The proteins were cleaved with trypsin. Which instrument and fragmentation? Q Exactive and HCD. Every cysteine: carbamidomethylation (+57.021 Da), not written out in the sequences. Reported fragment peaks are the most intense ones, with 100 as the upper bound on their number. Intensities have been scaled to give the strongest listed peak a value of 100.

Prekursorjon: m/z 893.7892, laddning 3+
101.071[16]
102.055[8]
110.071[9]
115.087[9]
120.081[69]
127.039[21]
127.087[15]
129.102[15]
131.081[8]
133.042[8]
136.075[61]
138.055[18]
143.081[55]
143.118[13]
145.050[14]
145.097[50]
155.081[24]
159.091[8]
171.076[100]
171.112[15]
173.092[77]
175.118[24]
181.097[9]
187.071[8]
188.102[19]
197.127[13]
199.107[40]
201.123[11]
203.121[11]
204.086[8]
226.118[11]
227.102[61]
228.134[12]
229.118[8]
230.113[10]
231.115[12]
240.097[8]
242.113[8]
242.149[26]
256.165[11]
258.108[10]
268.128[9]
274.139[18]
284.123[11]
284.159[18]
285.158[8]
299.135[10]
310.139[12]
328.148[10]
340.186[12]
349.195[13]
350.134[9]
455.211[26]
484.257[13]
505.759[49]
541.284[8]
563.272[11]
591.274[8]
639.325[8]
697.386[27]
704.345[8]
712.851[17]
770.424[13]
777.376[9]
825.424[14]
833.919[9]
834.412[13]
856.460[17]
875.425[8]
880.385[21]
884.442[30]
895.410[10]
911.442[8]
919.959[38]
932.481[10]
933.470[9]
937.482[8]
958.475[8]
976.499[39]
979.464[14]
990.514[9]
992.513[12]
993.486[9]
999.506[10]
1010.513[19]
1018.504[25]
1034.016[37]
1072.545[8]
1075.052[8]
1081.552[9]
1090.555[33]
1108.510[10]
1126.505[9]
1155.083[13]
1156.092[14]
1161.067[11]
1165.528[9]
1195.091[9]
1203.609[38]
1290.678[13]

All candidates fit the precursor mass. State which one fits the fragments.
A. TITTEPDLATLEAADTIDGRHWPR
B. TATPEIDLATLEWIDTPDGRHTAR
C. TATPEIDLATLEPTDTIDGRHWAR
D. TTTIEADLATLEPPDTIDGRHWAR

B, sequence TATPEIDLATLEWIDTPDGRHTAR. Looking at matched b and y ions, we get 1 for A, 19 for B, 15 for C and 3 for D.

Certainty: high, 90%
Peak assignments: 173.092 -> b2, 145.097 -> a2, 505.759 -> y9 2+, 976.499 -> y17 2+, 919.959 -> y16 2+, 1203.609 -> y21 2+, 1034.016 -> y18 2+, 1090.555 -> y19 2+, 884.442 -> y15 2+, 697.386 -> y6, 455.211 -> int. PEID, 155.081 -> b2-H2O, 175.118 -> y1, 1010.513 -> y9, 274.139 -> b3, 712.851 -> y12 2+, 484.257 -> y4, 1155.083 -> y20 2+, 349.195 -> y6 2+, 340.186 -> y6-H2O 2+, 310.139 -> int. TPE-H2O, 563.272 -> y10 2+, 1108.510 -> y10-NH3, 328.148 -> int. TPE, 110.071 -> imm. H, 993.486 -> y9-NH3, 833.919 -> y14 2+, 1081.552 -> y19-H2O 2+, 777.376 -> y13 2+, 1195.091 -> y21-NH3 2+, 159.091 -> imm. W, 911.442 -> y16-NH3 2+, 704.345 -> y12-NH3 2+, 102.055 -> imm. E